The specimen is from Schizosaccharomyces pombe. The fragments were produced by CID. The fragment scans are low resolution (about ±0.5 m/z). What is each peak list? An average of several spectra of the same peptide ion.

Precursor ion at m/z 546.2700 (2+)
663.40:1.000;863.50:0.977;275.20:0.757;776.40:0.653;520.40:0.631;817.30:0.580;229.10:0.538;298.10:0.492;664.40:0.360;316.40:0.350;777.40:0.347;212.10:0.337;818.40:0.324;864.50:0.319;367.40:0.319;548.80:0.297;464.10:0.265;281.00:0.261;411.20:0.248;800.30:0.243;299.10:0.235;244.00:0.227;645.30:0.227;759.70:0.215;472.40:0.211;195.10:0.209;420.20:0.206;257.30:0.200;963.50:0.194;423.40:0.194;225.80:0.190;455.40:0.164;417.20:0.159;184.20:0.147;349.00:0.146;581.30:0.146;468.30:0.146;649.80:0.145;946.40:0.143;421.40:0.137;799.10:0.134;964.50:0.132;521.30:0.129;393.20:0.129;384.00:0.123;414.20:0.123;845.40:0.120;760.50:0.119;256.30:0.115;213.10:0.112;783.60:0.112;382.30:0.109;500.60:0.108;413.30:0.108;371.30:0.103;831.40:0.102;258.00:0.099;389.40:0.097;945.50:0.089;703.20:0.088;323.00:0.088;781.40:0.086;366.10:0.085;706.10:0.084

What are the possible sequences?
1. NNSLDASDKK, near certain

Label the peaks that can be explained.
b2-NH3	212.10
b2	229.10
y2	275.20
b3-H2O	298.10
b4-H2O	411.20
y6-H2O	645.30
y6	663.40
y6 13C	664.40
y7	776.40
y7 13C	777.40
b8-NH3	800.30
b8	817.30
b8 13C	818.40
y8	863.50
y8 13C	864.50
b9	945.50

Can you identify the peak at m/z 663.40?
m/z 663.40 is due to y6, that is, the last 6 residues (DASDKK), charge 1+.